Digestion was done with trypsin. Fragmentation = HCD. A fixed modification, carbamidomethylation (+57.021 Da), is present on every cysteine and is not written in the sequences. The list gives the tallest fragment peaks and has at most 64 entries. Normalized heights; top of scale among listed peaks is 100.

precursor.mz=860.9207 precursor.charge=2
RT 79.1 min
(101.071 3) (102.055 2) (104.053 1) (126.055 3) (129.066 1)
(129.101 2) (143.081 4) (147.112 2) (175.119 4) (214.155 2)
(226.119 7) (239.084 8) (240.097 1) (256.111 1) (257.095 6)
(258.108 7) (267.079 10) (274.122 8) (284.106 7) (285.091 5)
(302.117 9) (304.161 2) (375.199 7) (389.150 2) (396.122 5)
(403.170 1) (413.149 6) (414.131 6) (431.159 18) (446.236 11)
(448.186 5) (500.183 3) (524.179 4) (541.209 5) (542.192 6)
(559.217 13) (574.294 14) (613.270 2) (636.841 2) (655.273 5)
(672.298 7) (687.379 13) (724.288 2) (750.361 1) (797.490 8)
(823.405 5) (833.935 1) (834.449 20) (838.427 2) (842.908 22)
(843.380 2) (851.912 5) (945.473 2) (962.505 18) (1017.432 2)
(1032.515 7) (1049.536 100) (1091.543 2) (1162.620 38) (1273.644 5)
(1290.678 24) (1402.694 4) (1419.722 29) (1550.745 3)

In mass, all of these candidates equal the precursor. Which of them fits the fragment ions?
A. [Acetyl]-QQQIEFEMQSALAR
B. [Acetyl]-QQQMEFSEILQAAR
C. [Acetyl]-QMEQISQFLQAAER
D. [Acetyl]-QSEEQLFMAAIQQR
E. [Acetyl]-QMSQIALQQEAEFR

C = [Acetyl]-QMEQISQFLQAAER. Matched b and y ions: 2 for A, 2 for B, 16 for C, 3 for D and 6 for E.

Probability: 99%
Assigned peaks:
mz,ion
1049.536,y9
1162.620,y10
1419.722,y12
1290.678,y11
834.449,y7
962.505,y8
431.159,b3
574.294,y5
687.379,y6
559.217,b4
446.236,y4
302.117,b2
274.122,a2
284.106,b2-H2O
672.298,b5
258.108,int(EQ)
1032.515,y9-NH3
375.199,y3
542.192,b4-NH3
413.149,b3-H2O
414.131,b3-NH3
851.912,precursor-H2O²⁺
1273.644,y11-NH3
655.273,b5-NH3
541.209,b4-H2O
285.091,b2-NH3
175.119,y1
1402.694,y12-NH3
143.081,a1
101.071,Imm-Q
304.161,y2
1017.432,b8-NH3
389.150,int(MEQ)
102.055,Imm-E
636.841,y11-H2O²⁺
945.473,y8-NH3
104.053,Imm-M
240.097,int(EQ-H2O)